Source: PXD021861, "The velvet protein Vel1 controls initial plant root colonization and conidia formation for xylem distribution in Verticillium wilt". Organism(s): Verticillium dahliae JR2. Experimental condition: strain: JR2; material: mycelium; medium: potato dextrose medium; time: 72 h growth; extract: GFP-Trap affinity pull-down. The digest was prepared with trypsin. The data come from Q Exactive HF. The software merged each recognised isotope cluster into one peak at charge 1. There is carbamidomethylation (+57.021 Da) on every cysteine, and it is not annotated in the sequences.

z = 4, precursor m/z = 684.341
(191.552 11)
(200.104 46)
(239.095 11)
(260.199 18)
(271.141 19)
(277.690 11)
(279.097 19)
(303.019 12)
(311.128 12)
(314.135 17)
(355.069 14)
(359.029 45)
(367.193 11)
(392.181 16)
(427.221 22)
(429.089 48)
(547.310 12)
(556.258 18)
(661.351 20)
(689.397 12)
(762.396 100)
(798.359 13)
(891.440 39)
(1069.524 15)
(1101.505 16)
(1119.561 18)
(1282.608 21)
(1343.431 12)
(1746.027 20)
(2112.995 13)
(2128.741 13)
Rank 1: ASPSELEQNIAQALYDLETNTADLK
ID confidence: good
Molecular formula: C117H188N30O45
Calculated monoisotopic mass: 2733.3345 Da
Intensity explained: 47%
Backbone bonds with an ion: 8 of 24
Protein: 40S ribosomal protein S7 (BJF96_g3315, A0A2J8D313)
Position in protein: 15-39
Species: Verticillium dahliae
Neutral mass: 2733.335 Da
Residues the ladder does not order: A1-I10, A11-L14, D16-L17, T21-D23, L24-K25
Ion assignments: 260.199 is y2+, 547.310 is y5+, 661.351 is y6+, 762.396 is y7+, 891.440 is y8+, 1119.561 is y10+, 1282.608 is y11+, 1069.524 is b10+, 271.141 is internal AQA, 314.135 is internal PSE, 392.181 is internal LYD, 427.221 is internal PSEL